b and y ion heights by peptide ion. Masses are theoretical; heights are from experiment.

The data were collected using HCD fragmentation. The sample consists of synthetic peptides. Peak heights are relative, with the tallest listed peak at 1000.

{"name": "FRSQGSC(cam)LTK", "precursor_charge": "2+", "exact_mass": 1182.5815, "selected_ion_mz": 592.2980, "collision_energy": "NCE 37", "mass_to_charge": [147.113,248.160,288.648,304.177,332.164,361.245,391.209,412.179,519.245,521.275,576.289,663.321,665.329,823.352,880.419,936.436,1037.483], "i": [570,730,20,110,90,70,60,90,230,50,140,430,50,1000,180,550,260], "assignment": ["y1+","y2+","b5++","b2+","b6++","y3+","b3+","b7++","b9++","y4+","b5+","b6+","y6+","b7+","y8+","b8+","b9+"]}

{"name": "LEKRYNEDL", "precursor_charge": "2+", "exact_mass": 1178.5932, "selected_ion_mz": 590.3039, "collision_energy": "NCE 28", "mass_to_charge": [132.102,243.134,247.129,376.171,402.722,467.243,469.241,524.757,527.330,533.762,690.393,804.436,809.379,933.479,937.474,1048.506,1066.516], "i": [70,120,80,20,40,150,300,1000,40,440,20,100,80,120,260,120,170], "assignment": ["y1+","b2+","y2+","y3+","b6++","b7++","y7++","b8++","b4+","y8++","b5+","b6+","y6+","b7+","y7+","b8+","y8+"]}

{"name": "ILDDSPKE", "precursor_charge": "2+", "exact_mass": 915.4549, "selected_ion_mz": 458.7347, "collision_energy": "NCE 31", "mass_to_charge": [148.060,227.175,276.155,342.202,373.208,460.240,575.267,690.294,803.378], "i": [30,160,160,20,750,240,230,1000,710], "assignment": ["y1+","b2+","y2+","b3+","y3+","y4+","y5+","y6+","y7+"]}

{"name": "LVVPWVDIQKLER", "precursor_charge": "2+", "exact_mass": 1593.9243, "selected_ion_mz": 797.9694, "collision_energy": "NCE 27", "mass_to_charge": [213.160,312.228,593.833,642.359,673.399,691.893,786.483,901.510,1000.579,1186.658,1283.711,1382.779], "i": [200,50,20,1000,10,250,20,60,50,20,240,10], "assignment": ["b2+","b3+","y9++","y10++","y5+","y11++","y6+","y7+","y8+","y9+","y10+","y11+"]}